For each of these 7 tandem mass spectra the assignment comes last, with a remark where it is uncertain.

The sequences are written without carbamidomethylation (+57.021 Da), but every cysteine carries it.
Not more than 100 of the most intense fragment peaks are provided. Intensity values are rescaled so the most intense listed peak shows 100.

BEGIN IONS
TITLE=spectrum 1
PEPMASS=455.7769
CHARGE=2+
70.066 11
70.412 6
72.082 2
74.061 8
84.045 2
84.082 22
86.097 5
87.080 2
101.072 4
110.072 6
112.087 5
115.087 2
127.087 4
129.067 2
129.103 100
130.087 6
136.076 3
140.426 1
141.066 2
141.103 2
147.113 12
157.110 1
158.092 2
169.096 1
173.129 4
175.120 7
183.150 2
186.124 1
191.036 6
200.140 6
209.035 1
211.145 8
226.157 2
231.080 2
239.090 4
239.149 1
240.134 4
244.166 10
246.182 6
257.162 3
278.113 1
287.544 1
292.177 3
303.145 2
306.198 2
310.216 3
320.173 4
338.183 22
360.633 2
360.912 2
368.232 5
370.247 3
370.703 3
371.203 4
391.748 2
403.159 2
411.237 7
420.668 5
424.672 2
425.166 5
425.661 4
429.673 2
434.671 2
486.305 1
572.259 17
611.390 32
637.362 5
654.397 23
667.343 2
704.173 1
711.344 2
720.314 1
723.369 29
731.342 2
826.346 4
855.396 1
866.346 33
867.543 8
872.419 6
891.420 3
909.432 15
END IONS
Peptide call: GAKPAAK[Carbamyl]PK (90%)
Interpreted peaks: 70.066 [immonium P], 84.082 [immonium K-NH3], 101.072 [a2], 129.067 [b2], 129.103 [y1-H2O], 130.087 [y1-NH3], 147.113 [y1], 169.096 [b4-NH3²⁺], 226.157 [y2-H2O], 239.149 [b3-H2O], 240.134 [b3-NH3], 244.166 [y2], 257.162 [b3], 391.748 [y7²⁺], 486.305 [y4], 637.362 [y6-NH3], 654.397 [y6]

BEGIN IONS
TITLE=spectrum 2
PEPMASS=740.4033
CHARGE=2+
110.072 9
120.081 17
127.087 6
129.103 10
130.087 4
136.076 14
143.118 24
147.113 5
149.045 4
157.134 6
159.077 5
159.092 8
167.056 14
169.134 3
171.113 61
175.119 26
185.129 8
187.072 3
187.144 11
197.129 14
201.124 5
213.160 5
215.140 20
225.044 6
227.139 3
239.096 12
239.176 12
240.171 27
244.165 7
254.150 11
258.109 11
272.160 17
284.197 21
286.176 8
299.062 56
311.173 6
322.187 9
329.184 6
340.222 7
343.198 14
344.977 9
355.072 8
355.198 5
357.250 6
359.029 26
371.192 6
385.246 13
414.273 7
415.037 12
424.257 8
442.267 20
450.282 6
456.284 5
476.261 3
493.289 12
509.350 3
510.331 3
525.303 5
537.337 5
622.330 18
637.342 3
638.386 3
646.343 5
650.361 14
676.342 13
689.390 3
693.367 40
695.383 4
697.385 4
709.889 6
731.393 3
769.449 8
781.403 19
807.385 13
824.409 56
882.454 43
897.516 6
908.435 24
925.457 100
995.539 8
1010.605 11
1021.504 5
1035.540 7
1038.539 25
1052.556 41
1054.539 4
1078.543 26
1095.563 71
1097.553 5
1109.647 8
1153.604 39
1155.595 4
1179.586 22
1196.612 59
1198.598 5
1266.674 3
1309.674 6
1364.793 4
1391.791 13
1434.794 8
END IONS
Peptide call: VALTGLTMAEK[Carbamyl]FR (90%)
Interpreted peaks: 120.081 [immonium F], 143.118 [a2], 157.134 [int(AL-CO)], 159.077 [int(TG)], 171.113 [b2], 175.119 [y1], 185.129 [int(AL)], 187.144 [int(LT-CO)], 197.129 [int(LT-H2O)], 215.140 [int(LT)], 254.150 [int(LTG-H2O)], 272.160 [int(LTG)], 284.197 [b3], 286.176 [int(ALT)], 322.187 [y2], 343.198 [int(ALTG)], 357.250 [a4], 385.246 [b4], 414.273 [a5], 424.257 [b5-H2O], 442.267 [b5], 476.261 [y3-NH3], 493.289 [y3], 537.337 [b6-H2O], 622.330 [y4], 638.386 [b7-H2O], 646.343 [y11-H2O²⁺], 676.342 [y5-NH3], 693.367 [y5], 731.393 [precursor-H2O²⁺], 807.385 [y6-NH3], 824.409 [y6], 908.435 [y7-NH3], 925.457 [y7], 1021.504 [y8-NH3], 1038.539 [y8], 1078.543 [y9-NH3], 1095.563 [y9], 1179.586 [y10-NH3], 1196.612 [y10]

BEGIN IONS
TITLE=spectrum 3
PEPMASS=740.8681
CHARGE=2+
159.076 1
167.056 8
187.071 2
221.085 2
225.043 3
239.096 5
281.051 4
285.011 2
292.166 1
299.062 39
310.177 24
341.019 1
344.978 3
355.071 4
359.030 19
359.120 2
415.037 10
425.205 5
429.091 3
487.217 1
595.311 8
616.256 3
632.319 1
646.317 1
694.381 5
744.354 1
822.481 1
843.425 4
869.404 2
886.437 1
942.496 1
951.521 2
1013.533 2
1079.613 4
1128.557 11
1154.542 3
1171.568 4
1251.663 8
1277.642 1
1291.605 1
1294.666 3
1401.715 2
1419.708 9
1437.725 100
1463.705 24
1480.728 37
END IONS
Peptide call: GEGDK[Carbamyl]EKVGIDYK (30%); or GEGDKEK[Carbamyl]VGIDYK (25%); or [Carbamyl]-GEGDKEKVGIDYK (10%); or none of these (35%)
Interpreted peaks (first sequence): 159.076 [a2], 187.071 [b2], 292.166 [y2-H2O], 310.177 [y2], 359.120 [b4], 425.205 [y3], 595.311 [y5], 694.381 [y6], 822.481 [y7], 869.404 [b8-NH3], 886.437 [b8], 951.521 [y8], 1154.542 [b11-NH3], 1171.568 [b11], 1277.642 [y11-NH3], 1294.666 [y11], 1480.728 [precursor]

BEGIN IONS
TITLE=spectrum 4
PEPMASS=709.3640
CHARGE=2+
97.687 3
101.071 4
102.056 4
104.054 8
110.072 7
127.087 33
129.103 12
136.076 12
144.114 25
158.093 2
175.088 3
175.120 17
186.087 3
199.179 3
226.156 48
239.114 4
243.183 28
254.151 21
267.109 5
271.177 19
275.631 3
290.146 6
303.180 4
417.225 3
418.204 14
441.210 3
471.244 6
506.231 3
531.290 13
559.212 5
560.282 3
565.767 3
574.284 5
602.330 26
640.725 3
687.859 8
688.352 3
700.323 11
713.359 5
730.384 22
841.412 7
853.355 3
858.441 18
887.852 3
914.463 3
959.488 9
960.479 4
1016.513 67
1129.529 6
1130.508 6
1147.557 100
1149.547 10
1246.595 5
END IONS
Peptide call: K[Carbamyl]VMGTQQALQDR (85%); or none of these (15%)
Interpreted peaks: 101.071 [immonium Q], 104.054 [immonium M], 144.114 [a1], 158.093 [y1-NH3], 175.120 [y1], 243.183 [a2], 254.151 [b2-NH3], 271.177 [b2], 290.146 [y2], 418.204 [y3], 471.244 [y8-H2O²⁺], 531.290 [y4], 560.282 [b5], 565.767 [y10-NH3²⁺], 574.284 [y10²⁺], 602.330 [y5], 688.352 [b6], 713.359 [y6-NH3], 730.384 [y6], 841.412 [y7-NH3], 858.441 [y7], 959.488 [y8], 1016.513 [y9], 1129.529 [y10-H2O], 1130.508 [y10-NH3], 1147.557 [y10]

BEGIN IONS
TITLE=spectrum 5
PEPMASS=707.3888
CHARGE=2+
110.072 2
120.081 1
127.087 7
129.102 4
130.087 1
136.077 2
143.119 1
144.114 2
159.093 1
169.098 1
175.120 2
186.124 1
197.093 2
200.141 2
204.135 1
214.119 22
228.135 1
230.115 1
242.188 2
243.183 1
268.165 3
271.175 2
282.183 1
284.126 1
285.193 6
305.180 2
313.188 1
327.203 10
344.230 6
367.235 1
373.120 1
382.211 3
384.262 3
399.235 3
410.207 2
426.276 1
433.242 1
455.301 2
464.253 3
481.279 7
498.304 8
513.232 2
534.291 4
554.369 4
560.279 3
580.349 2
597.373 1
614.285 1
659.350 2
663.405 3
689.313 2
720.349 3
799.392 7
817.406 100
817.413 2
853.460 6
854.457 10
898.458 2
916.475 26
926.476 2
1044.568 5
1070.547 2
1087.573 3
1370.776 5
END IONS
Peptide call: VNLK[Carbamyl]VPGETQTGK (90%)
Interpreted peaks: 129.102 [y1-H2O], 130.087 [y1-NH3], 186.124 [a2], 197.093 [b2-NH3], 200.141 [int(NL-CO)], 204.135 [y2], 214.119 [b2], 228.135 [int(NL)], 230.115 [int(TQ)], 243.183 [int(K[Carbamyl]V-CO)], 271.175 [int(K[Carbamyl]V)], 284.126 [int(PGE)], 285.193 [int(LK[Carbamyl])], 305.180 [y3], 327.203 [b3], 384.262 [int(LK[Carbamyl]V)], 399.235 [int(NLK[Carbamyl])], 433.242 [y4], 481.279 [b4-NH3], 498.304 [b4], 513.232 [int(PGETQ)], 534.291 [y5], 580.349 [b5-NH3], 597.373 [b5], 720.349 [y7], 799.392 [y8-H2O], 817.406 [y8], 898.458 [y9-H2O], 916.475 [y9], 1070.547 [y10-NH3], 1087.573 [y10]

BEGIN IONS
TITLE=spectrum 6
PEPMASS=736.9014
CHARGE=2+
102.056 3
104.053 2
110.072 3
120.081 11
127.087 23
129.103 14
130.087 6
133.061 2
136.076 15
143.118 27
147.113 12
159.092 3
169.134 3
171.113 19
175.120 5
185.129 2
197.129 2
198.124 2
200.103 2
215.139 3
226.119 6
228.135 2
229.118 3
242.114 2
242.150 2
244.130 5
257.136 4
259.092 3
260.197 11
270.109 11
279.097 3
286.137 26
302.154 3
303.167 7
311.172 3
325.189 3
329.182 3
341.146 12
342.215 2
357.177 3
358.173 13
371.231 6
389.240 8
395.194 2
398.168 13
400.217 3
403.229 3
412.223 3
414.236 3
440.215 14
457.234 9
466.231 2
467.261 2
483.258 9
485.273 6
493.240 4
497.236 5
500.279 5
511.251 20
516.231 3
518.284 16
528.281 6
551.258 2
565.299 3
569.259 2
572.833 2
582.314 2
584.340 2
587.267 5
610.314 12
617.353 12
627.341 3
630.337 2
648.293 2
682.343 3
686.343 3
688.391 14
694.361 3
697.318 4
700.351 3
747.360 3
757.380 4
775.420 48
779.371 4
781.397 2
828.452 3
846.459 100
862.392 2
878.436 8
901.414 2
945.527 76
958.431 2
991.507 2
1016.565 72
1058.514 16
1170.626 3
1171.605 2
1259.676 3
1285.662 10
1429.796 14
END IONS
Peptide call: GIDK[Carbamyl]AVASAVEELK (90%)
Interpreted peaks: 102.056 [immonium E], 129.103 [y1-H2O], 130.087 [y1-NH3], 143.118 [a2], 147.113 [y1], 171.113 [b2], 229.118 [int(ID)], 242.150 [int(AVA)], 259.092 [int(EE)], 260.197 [y2], 286.137 [b3], 329.182 [int(AVAS)], 342.215 [int(K[Carbamyl]AV)], 358.173 [int(DK[Carbamyl]A)], 371.231 [y3-H2O], 389.240 [y3], 400.217 [int(IDK[Carbamyl])], 440.215 [b4-NH3], 511.251 [b5-NH3], 518.284 [y4], 528.281 [b5], 617.353 [y5], 688.391 [y6], 775.420 [y7], 828.452 [y8-H2O], 846.459 [y8], 945.527 [y9], 1016.565 [y10], 1285.662 [y12-NH3]

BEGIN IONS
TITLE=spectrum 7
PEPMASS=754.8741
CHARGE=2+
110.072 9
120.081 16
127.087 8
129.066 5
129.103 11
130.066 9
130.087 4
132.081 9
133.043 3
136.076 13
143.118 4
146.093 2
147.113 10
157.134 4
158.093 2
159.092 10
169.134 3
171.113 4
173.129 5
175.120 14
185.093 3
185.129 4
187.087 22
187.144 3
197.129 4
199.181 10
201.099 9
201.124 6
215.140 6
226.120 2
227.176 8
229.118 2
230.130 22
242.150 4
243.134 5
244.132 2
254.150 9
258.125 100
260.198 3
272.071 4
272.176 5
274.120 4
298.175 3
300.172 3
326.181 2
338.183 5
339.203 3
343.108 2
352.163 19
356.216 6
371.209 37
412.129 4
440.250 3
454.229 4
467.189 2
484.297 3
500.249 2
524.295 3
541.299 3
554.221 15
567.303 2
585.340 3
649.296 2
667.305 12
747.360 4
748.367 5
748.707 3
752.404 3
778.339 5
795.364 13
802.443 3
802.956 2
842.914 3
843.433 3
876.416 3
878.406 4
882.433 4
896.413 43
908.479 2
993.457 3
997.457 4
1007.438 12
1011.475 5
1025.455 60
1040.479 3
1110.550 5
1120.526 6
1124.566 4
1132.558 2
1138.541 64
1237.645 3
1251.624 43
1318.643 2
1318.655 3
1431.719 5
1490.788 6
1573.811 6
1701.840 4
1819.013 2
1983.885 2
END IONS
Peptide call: AWLLDTQIS[Formyl]DYR (15%); or AWLLDT[Formyl]QISDYR (10%); or AWLLT[Formyl]DQISDYR (5%); or none of these (70%)
Interpreted peaks (first sequence): 136.076 [immonium Y], 158.093 [y1-NH3], 159.092 [immonium W], 175.120 [y1], 199.181 [int(LL-CO)], 201.124 [int(LD-CO)], 227.176 [int(LL)], 229.118 [int(LD)], 230.130 [a2], 242.150 [int(QI)], 258.125 [b2], 272.176 [int(WL-CO)], 300.172 [int(WL)], 338.183 [y2], 371.209 [b3], 484.297 [b4], 1007.438 [y8-H2O], 1025.455 [y8], 1120.526 [y9-H2O], 1138.541 [y9], 1251.624 [y10]

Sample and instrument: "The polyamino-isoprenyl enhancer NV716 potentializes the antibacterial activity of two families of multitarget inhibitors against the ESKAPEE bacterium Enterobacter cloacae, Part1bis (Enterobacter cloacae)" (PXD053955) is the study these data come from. The biological material was derived from Enterobacter cloacae. The study tests whether the membrane-permeabilizing enhancer NV716 lets oxadiazolone (OX) and cyclipostin/cyclophostin (CyC) inhibitors act on Enterobacter cloacae. It identifies their protein targets by click-chemistry activity-based protein profiling. Cultures were treated with alkyne probes iBPyneOX or CyC32yne plus NV716, or DMSO plus NV716 as the control. Biotin-clicked proteins were enriched on streptavidin and compared by label-free quantification. Protease for the digest: trypsin. MS/MS acquired on Q Exactive Plus. The peak lists were processed by MaxQuant, which moves fragments of known charge to their 1+ m/z.